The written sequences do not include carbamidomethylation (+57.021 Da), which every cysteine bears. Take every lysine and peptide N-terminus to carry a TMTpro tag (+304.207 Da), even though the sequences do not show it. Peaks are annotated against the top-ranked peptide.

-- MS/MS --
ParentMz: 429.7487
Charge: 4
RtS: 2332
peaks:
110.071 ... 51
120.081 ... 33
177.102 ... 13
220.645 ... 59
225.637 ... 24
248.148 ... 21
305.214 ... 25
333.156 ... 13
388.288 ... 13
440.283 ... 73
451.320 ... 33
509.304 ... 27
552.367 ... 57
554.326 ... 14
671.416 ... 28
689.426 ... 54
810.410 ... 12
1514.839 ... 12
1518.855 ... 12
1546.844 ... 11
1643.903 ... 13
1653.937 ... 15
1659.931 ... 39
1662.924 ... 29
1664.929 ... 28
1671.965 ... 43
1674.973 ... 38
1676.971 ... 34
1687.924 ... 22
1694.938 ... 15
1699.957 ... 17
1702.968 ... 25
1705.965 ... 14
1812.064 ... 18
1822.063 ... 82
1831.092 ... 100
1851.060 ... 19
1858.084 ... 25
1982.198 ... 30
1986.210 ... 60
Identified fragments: y1 (451.320), y2 (552.367), y3 (689.426), y3-18 (671.416), a2 (554.326), int GFQ (333.156), imm(H) (110.071), imm(F) (120.081), whole tag (305.214)
Proposed peptide: NYGFQIHTK
How sure: 0.90
Mods: only the fixed ones | Elemental formula: C67[13C]14H124N16[15N]4O20 | Error: +0.3 ppm | Share of listed intensity explained: 25% | Bond coverage: 3 of 8 | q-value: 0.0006 | Stretches of unproven order: N1-I6

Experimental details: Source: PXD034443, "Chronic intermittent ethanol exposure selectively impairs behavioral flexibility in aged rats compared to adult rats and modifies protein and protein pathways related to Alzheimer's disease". Species sampled: Rattus norvegicus. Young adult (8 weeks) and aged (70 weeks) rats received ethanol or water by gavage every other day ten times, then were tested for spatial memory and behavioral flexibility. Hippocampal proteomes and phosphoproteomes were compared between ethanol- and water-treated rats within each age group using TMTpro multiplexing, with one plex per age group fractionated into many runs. Sample details: material: hippocampus; time: aged (70 weeks old at start); tmt mix: ethanol gavage and water gavage rats; fraction: 16. Protease: trypsin. Source instrument: Q Exactive HF.